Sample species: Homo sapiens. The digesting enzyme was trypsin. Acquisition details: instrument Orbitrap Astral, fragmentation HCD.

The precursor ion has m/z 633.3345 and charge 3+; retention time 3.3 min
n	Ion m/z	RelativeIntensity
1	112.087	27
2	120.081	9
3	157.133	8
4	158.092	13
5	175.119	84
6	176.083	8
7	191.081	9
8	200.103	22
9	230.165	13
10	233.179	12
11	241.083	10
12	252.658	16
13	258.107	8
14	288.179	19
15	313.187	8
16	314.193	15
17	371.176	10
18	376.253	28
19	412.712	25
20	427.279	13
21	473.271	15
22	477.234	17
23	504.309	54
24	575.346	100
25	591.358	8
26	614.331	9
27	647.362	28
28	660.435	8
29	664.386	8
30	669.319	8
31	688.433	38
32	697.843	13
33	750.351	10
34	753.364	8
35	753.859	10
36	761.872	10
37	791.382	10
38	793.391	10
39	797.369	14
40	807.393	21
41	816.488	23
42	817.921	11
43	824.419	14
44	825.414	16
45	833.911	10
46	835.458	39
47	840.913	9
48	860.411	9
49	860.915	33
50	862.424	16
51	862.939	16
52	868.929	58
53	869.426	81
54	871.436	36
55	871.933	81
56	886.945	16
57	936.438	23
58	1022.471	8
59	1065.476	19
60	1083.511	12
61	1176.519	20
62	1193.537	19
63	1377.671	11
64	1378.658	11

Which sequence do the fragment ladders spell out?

With a charge of 3+, the precursor at m/z 633.3345 amounts to 1896.982 Da as a neutral molecule.

The y ions, taken from the C-terminus, build up from water plus a proton (19.018):
y1 175.119: +156.101 = R
y 664.386: +489.267 = a stretch of undetermined residues
y 824.419: +160.033 = C(+57.02)
Interval from the last y ion to the full peptide (MH+): 1073.57 = a stretch of undetermined residues

Here is the b series, read from the N-terminus and starting from a proton (1.007):
b1 376.253: +375.246 = A with the terminal +304.21
b2 504.309: +128.056 = Q
b3 575.346: +71.037 = A
b4 688.433: +113.087 = L/I
b5 816.488: +128.055 = Q

Across the two ladders, b 816.488 to the complement of y 824.419: 258.09 = perhaps E + E

That gives [+304.2071]-AQALQ(258.09 Da)C[+57.0215](489.267 Da)R; these steps do not settle the rest. L = Leu or Ile.

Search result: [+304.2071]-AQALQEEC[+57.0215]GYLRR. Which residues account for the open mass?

The gap of 258.09 is EE, calculated 258.085.
The gap of 489.267 is GYLR, calculated 489.270.
Peptide mass: 1896.980 Da (calculated).

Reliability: 99%
Identified fragments: 575.346 [b3], 175.119 [y1], 504.309 [b2], 688.433 [b4], 647.362 [y5-NH3], 376.253 [b1], 112.087 [imm R-NH3], 412.712 [y6++], 936.438 [y7-NH3], 816.488 [b5], 200.103 [internal QA], 807.393 [y6-NH3], 1193.537 [y9-NH3], 1065.476 [y8-NH3], 477.234 [y7++], 314.193 [y2-NH3], 824.419 [y6], 697.843 [y11++], 427.279 [y3-NH3], 158.092 [y1-NH3], 761.872 [y12++], 753.859 [y12-NH3++ M+1], 753.364 [y12-NH3++], 313.187 [internal QAL], 258.107 [internal QE], 664.386 [y5], 660.435 [a4]